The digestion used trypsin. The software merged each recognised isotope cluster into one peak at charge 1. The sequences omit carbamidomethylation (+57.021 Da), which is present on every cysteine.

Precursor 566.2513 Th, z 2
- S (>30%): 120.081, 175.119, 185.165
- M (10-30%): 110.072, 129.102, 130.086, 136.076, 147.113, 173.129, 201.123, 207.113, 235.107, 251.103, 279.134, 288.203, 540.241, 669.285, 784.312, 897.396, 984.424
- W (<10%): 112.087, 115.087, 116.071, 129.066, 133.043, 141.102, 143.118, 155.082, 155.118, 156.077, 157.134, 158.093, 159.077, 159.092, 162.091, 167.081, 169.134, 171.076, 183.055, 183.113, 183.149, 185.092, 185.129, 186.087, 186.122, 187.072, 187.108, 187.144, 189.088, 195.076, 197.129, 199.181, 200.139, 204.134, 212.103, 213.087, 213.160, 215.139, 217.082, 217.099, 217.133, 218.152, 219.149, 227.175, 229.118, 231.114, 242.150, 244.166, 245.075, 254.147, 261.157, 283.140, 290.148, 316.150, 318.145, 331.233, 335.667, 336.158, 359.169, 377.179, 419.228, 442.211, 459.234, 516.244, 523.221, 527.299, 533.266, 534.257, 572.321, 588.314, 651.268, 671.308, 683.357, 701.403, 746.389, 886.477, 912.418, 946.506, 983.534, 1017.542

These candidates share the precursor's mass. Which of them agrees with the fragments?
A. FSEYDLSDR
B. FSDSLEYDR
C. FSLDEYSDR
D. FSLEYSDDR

(C)
Series b and y, matched ions: 6 for A, 5 for B, 9 for C and 6 for D.

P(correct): 99%
Annotation: {"imm F": 120.081, "y1": 175.119, "y6": 784.312, "imm Y": 136.076, "a2": 207.113, "y5": 669.285, "y7": 897.396, "b2": 235.107, "y8": 984.424, "y4": 540.241, "y1-17": 158.093, "y3": 377.179, "b2-18": 217.099, "y3-18": 359.169, "y5-18": 651.268, "y2": 290.148, "int(SLD)": 316.150, "imm R-17": 112.087, "y4-17": 523.221}